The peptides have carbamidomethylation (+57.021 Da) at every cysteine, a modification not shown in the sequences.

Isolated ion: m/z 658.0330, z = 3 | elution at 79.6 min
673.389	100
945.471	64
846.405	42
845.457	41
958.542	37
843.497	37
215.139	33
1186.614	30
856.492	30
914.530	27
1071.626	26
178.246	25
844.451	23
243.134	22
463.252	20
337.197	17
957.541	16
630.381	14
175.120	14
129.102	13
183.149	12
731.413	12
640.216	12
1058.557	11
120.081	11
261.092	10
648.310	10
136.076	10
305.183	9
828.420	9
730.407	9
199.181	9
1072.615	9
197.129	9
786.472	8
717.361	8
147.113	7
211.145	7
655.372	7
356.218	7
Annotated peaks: 129.102 y1-H2O | 147.113 y1 | 183.149 internal IP-CO | 211.145 internal IP | 305.183 y3 | 337.197 y7 2+ | 463.252 y5 | 655.372 y7-H2O | 673.389 y7 | 717.361 b7 | 786.472 y8 | 843.497 y9 | 846.405 b8 | 914.530 y10 | 945.471 b9 | 1058.557 b10 | 1186.614 b12
Peptide call: KTGLMDAEVIAGIPISATGK, near certain
Modified residues: none; Formula: C86H150N22O28S; Calculated mass: 1971.0711 Da; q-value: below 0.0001; From protein: DUF2148 domain-containing protein (Moth_1023, Q2RJQ2); Residues whose order the peaks leave open: K1-A7, P14-I15, S16-A17, T18-G19
Likely co-fragmented peptide: EIILNAELIER/2 at m/z 656.88, with 175.120 y1 | 243.134 b2 | 356.218 b3 | 730.407 y6 | 844.451 y7 | 957.541 y8

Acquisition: Sample species: Moorella thermoacetica ATCC 39073. Conditions of this sample: strain: ATCC 39073. Protease: trypsin. The mass spectrometer used was Orbitrap Fusion Lumos, with HCD as the fragmentation method.